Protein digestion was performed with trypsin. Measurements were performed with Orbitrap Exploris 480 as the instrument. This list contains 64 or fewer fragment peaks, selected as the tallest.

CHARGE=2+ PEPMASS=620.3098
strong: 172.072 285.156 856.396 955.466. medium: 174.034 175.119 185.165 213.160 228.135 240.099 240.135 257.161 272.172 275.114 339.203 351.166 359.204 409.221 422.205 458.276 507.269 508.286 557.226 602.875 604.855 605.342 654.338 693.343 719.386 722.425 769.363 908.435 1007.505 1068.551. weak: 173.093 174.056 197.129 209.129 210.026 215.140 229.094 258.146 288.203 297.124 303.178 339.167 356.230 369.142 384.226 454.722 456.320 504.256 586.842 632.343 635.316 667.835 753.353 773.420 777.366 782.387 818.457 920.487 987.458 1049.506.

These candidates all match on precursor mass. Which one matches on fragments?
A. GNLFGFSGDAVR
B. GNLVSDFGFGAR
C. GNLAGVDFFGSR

B, i.e. GNLVSDFGFGAR. b and y ions that find a matching peak: 5 for A, 11 for B and 5 for C.

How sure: near certain
What each peak is: 172.072 b(2); 175.119 y(1); 185.165 int. LV-28; 213.160 int. LV; 228.135 int. NL; 257.161 a(3); 285.156 b(3); 303.178 y(3); 356.230 a(4); 384.226 b(4); 507.269 y(5); 654.338 y(6); 769.363 y(7); 856.396 y(8); 955.466 y(9); 1068.551 y(10)